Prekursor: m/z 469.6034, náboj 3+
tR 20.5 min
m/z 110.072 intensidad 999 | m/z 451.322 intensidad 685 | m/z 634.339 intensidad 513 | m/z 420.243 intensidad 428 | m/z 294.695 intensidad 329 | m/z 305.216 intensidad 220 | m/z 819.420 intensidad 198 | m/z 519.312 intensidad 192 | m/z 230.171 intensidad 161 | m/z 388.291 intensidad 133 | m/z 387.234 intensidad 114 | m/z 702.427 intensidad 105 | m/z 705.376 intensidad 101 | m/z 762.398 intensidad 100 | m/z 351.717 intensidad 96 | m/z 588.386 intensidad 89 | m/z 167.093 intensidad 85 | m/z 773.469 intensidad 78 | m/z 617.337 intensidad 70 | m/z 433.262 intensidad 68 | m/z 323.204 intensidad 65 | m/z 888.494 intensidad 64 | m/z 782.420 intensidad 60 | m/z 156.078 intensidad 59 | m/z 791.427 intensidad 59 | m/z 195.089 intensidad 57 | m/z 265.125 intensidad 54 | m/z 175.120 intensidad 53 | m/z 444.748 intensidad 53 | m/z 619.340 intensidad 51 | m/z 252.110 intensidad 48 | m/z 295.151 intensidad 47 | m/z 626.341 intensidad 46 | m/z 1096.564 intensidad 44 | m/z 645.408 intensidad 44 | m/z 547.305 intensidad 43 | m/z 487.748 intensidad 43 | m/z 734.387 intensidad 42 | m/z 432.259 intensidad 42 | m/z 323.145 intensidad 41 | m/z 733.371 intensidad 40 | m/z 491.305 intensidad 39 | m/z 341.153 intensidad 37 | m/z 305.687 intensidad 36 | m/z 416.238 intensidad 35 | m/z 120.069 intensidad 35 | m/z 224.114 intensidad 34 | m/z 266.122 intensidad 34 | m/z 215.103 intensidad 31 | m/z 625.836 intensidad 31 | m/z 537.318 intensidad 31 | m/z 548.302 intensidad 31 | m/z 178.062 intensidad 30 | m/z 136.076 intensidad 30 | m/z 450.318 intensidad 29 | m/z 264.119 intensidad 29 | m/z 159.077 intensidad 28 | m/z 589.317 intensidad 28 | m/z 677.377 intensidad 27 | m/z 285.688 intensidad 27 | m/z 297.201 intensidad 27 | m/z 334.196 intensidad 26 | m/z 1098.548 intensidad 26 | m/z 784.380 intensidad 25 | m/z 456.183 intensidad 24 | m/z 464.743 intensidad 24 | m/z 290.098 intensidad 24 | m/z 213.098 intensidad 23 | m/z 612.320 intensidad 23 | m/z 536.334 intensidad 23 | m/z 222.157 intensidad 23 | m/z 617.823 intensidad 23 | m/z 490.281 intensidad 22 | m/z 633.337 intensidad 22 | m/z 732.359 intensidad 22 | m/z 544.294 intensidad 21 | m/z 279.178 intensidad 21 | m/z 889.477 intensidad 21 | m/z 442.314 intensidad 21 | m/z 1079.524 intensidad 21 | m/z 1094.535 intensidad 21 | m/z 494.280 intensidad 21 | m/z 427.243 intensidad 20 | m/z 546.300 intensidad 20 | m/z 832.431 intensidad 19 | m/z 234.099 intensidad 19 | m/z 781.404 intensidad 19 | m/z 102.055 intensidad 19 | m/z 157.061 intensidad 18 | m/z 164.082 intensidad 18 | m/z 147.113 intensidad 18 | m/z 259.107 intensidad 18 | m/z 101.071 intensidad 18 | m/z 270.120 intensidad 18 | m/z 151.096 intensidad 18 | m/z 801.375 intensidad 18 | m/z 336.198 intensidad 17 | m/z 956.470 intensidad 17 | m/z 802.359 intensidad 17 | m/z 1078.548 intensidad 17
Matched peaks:
m/z 110.072: H immonium
m/z 451.322: y1
m/z 634.339: b3
m/z 294.695: y2++
m/z 305.216: whole tag
m/z 819.420: b5
m/z 387.234: y4++
m/z 702.427: y3
m/z 705.376: b4
m/z 351.717: y3++
m/z 588.386: y2
m/z 773.469: y4
m/z 252.110: int(NH)
m/z 323.145: int(ANH)
m/z 224.114: int(NH-CO)
m/z 101.071: Q immonium
m/z 956.470: b6
Call: (+304.21)-SQNANHK(+304.21)
Confidence: 0.50
Close rivals: another sequence or form, probability 0.50
Neutral mass: 1405.788 Da

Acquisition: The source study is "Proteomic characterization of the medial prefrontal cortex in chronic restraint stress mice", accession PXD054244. The sample material stems from Mus musculus. Recorded for this sample: material: medial prefrontal cortex. The peptides come from proteins digested with trypsin. Spectra were acquired on Orbitrap Fusion Lumos.